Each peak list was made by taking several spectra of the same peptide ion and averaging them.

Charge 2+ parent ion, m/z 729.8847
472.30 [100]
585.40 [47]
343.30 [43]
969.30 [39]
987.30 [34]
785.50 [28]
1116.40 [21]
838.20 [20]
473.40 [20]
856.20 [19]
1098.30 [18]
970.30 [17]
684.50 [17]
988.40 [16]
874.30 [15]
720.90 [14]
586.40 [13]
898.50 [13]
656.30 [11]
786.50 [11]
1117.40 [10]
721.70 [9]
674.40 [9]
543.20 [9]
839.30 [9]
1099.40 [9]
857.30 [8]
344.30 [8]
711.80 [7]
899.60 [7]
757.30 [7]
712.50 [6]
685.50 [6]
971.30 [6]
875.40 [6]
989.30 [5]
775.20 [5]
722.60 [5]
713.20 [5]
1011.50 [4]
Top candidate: EC(+57.02)SALLTVLEPAR
Estimated confidence: very strong, 99%
Next best: none
Calculated mass: 1457.7548 Da
Intensity explained: 54%
Backbone bonds with an ion: 6 of 12
Order not fixed by the main ion series: E1-L5, P11-R13
Identified fragments: 343.30 is y3, 472.30 is y4, 585.40 is y5, 684.50 is y6, 785.50 is y7, 898.50 is y8, 674.40 is b6, 543.20 is b5-18, 656.30 is b6-18, 757.30 is b7-18, 720.90 is prec-18(2+), 473.40 is y4 13C, 586.40 is y5 13C, 685.50 is y6 13C, 786.50 is y7 13C, 899.60 is y8 13C

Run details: The material is from Rattus norvegicus. MS2 fragmentation method: CID. Low-resolution MS/MS; allow 0.5 m/z on fragment masses.